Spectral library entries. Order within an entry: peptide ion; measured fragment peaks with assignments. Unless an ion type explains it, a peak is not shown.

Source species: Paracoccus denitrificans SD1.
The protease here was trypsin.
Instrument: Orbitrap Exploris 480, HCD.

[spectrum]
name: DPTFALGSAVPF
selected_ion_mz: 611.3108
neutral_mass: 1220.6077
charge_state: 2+
86.097 (168) "immonium L/I",
120.081 (130) "immonium F",
143.118 (22) "LG-CO internal",
166.086 (14) "y(1)",
171.113 (23) "LG internal",
191.118 (19) "FA-CO internal",
199.108 (37) "PT internal",
219.113 (22) "FA internal",
263.139 (999) "y(2)",
296.125 (34) "b(3)-H2O",
314.135 (25) "b(3)",
328.165 (14) "PTF-H2O internal",
346.177 (20) "PTF internal",
389.219 (14) "FALG internal",
417.215 (47) "PTFA internal",
443.192 (36) "b(4)-H2O",
461.204 (20) "b(4)",
514.232 (16) "b(5)-H2O",
530.297 (17) "PTFAL internal",
532.241 (105) "b(5)",
645.324 (86) "b(6)",
702.347 (44) "b(7)",
771.369 (41) "b(8)-H2O",
789.379 (35) "b(8)",
842.405 (48) "b(9)-H2O",
860.414 (37) "b(9)",
959.476 (15) "b(10)"
Estimated probability: 0.99

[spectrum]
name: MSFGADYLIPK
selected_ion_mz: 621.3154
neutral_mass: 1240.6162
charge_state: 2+
86.097 (119) "immonium L/I",
104.053 (609) "immonium M",
120.081 (847) "immonium F",
129.102 (178) "y(1)-H2O",
130.087 (40) "y(1)-NH3",
136.076 (37) "immonium Y",
147.113 (104) "y(1)",
191.085 (432) "a(2)",
201.069 (80) "b(2)-H2O",
205.097 (104) "FG internal",
207.113 (194) "SF-CO internal",
219.080 (282) "b(2)",
226.155 (115) "y(2)-H2O",
235.108 (65) "SF internal",
244.165 (999) "y(2)",
277.154 (37) "YL internal",
292.129 (46) "SFG internal",
348.137 (128) "b(3)-H2O",
357.249 (123) "y(3)",
363.166 (35) "SFGA internal",
391.162 (59) "FGAD internal",
392.180 (95) "DYL internal",
407.155 (57) "GADY internal",
463.218 (69) "ADYL internal",
470.332 (44) "y(4)",
748.421 (85) "y(6)",
819.463 (77) "y(7)",
876.485 (600) "y(8)",
1023.552 (130) "y(9)",
1110.586 (108) "y(10)"
Estimated probability: 0.99

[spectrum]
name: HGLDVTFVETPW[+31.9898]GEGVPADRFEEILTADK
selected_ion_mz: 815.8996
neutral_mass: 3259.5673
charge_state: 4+
333.177 (90) "y(3)",
376.690 (154) "b(7)-H2O²⁺",
385.696 (37) "b(7)²⁺",
423.198 (71) "b(4)",
434.224 (132) "y(4)",
435.228 (157) "b(8)²⁺",
499.749 (42) "b(9)²⁺",
502.193 (65) "PW[+31.9898]GE internal",
522.268 (130) "b(5)",
547.307 (70) "y(5)",
550.275 (72) "b(10)²⁺",
605.304 (227) "b(6)-H2O",
623.314 (248) "b(6)",
658.282 (83) "PW[+31.9898]GEGV internal",
721.351 (456) "y(19)³⁺",
742.391 (64) "a(7)",
752.370 (171) "b(7)-H2O",
752.886 (345) "y(13)²⁺",
755.034 (153) "y(20)³⁺",
770.383 (730) "b(7)",
802.423 (33) "y(14)²⁺",
811.400 (65) "parent-H2O⁴⁺",
811.647 (126) "parent-NH3⁴⁺",
811.895 (87) "parent-NH3⁴⁺ M+1",
830.931 (202) "y(15)²⁺",
841.460 (51) "a(8)",
851.437 (49) "b(8)-H2O",
869.452 (416) "b(8)",
895.449 (79) "y(16)²⁺",
923.963 (295) "y(17)²⁺",
980.486 (35) "b(9)-H2O",
998.494 (412) "b(9)",
1024.485 (136) "y(18)-NH3²⁺",
1032.999 (104) "y(18)²⁺",
1071.550 (45) "a(10)",
1072.527 (101) "y(19)-H2O²⁺",
1073.015 (82) "y(19)-NH3²⁺",
1081.525 (999) "y(19)²⁺",
1099.542 (192) "b(10)",
1132.048 (190) "y(20)²⁺",
1187.558 (81) "y(21)-H2O²⁺",
1221.647 (44) "y(10)",
1237.589 (34) "y(22)-NH3²⁺",
1504.759 (138) "y(13)"
Estimated probability: 0.90